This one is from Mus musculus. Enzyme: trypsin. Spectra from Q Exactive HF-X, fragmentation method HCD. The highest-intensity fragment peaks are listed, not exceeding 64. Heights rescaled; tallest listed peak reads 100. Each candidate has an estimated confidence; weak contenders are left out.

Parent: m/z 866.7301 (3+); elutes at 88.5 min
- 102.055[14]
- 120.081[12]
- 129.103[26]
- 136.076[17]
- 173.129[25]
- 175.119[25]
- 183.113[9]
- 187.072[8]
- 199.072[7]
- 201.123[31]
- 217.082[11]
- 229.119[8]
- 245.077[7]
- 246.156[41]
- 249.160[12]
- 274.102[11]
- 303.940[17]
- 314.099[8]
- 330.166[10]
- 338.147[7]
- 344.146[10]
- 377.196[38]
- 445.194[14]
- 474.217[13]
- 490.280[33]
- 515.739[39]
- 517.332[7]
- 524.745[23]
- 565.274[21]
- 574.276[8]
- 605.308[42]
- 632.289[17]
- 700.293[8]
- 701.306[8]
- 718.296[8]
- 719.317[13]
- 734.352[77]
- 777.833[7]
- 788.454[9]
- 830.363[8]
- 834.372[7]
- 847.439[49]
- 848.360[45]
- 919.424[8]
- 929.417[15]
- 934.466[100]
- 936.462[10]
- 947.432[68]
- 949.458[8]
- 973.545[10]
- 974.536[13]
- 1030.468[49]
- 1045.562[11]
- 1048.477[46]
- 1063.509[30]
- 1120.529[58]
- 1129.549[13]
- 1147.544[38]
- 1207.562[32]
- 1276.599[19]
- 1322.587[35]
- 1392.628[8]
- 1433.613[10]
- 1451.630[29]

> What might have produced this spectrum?
KTEDSASEVTVEDSGESLEDLMAR - 0.99

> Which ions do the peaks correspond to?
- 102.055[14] imm(E)
- 120.081[12] ?
- 129.103[26] ?
- 136.076[17] ?
- 173.129[25] VT-CO internal
- 175.119[25] y1
- 183.113[9] VT-H2O internal
- 187.072[8] GE internal
- 199.072[7] SE-H2O internal
- 201.123[31] VT internal
- 217.082[11] SE internal
- 229.119[8] EV internal
- 245.077[7] ED internal
- 246.156[41] y2
- 249.160[12] ?
- 274.102[11] DSA internal
- 303.940[17] ?
- 314.099[8] ?
- 330.166[10] EVT internal
- 338.147[7] ?
- 344.146[10] VED internal
- 377.196[38] y3
- 445.194[14] TVED internal
- 474.217[13] b4
- 490.280[33] y4
- 515.739[39] b10-H2O^2
- 517.332[7] ?
- 524.745[23] b10^2
- 565.274[21] b11-H2O^2
- 574.276[8] b11^2
- 605.308[42] y5
- 632.289[17] b6
- 700.293[8] ?
- 701.306[8] b7-H2O
- 718.296[8] ?
- 719.317[13] b7
- 734.352[77] y6
- 777.833[7] ?
- 788.454[9] ?
- 830.363[8] ?
- 834.372[7] ?
- 847.439[49] y7
- 848.360[45] b8
- 919.424[8] ?
- 929.417[15] b9-H2O
- 934.466[100] y8
- 936.462[10] ?
- 947.432[68] b9
- 949.458[8] ?
- 973.545[10] ?
- 974.536[13] ?
- 1030.468[49] b10-H2O
- 1045.562[11] ?
- 1048.477[46] b10
- 1063.509[30] y9
- 1120.529[58] y10
- 1129.549[13] ?
- 1147.544[38] b11
- 1207.562[32] y11
- 1276.599[19] b12
- 1322.587[35] y12
- 1392.628[8] ?
- 1433.613[10] y13-H2O
- 1451.630[29] y13